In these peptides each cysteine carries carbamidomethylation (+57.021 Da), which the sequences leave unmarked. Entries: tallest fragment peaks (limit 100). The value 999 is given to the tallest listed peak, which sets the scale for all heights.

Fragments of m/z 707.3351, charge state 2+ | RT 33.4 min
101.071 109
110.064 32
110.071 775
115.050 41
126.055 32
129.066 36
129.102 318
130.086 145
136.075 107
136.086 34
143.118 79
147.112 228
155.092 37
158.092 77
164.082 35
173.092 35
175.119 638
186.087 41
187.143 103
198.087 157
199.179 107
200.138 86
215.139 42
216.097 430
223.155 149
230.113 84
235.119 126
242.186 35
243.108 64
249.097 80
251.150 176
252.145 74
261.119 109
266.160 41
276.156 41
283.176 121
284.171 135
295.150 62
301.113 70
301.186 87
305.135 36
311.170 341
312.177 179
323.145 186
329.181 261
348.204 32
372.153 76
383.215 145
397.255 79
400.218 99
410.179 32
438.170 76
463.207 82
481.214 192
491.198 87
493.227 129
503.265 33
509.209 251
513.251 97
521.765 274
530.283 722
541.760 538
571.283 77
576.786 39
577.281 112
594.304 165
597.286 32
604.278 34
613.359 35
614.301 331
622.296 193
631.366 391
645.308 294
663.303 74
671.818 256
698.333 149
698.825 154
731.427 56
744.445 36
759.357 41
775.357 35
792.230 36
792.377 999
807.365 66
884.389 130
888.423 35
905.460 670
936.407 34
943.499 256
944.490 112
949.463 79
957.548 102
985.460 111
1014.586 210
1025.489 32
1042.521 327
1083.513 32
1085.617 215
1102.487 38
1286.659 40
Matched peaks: [(101.071, "imm Q"), (110.071, "imm H"), (158.092, "y(1)-NH3"), (175.119, "y(1)"), (186.087, "int. GQ"), (216.097, "a(3)"), (223.155, "int. HL-CO"), (251.150, "int. HL"), (295.150, "y(2)-NH3"), (301.113, "int. N[Deamidated]GQ"), (312.177, "y(2)"), (323.145, "int. GQH"), (372.153, "b(4)"), (383.215, "y(3)"), (438.170, "int. N[Deamidated]GQH"), (481.214, "a(5)"), (491.198, "b(5)-H2O"), (509.209, "b(5)"), (513.251, "y(4)-NH3"), (521.765, "y(8)²⁺"), (530.283, "y(4)"), (576.786, "y(9)-H2O²⁺"), (577.281, "y(9)-NH3²⁺"), (604.278, "b(6)-H2O"), (614.301, "y(10)²⁺"), (622.296, "b(6)"), (645.308, "y(5)"), (663.303, "y(11)-NH3²⁺"), (671.818, "y(11)²⁺"), (698.333, "p-H2O²⁺"), (698.825, "p-NH3²⁺"), (775.357, "y(6)-NH3"), (792.377, "y(6)"), (884.389, "b(8)"), (905.460, "y(7)"), (1025.489, "y(8)-NH3"), (1042.521, "y(8)"), (1102.487, "b(10)")]
Likeliest peptide: AN[Deamidated]GQHLFDFAHR 70% / ANGQ[Deamidated]HLFDFAHR 25%

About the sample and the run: The sample was taken from Homo sapiens. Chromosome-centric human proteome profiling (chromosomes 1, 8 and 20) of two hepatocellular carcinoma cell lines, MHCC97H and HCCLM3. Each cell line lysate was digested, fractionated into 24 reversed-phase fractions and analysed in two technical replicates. Conditions of this sample: run type: fraction series; strain: HCCLM3; material: cells; health: hepatocellular carcinoma; method: Q Exactive, data-dependent LC-MS/MS. The fragmentation method was HCD.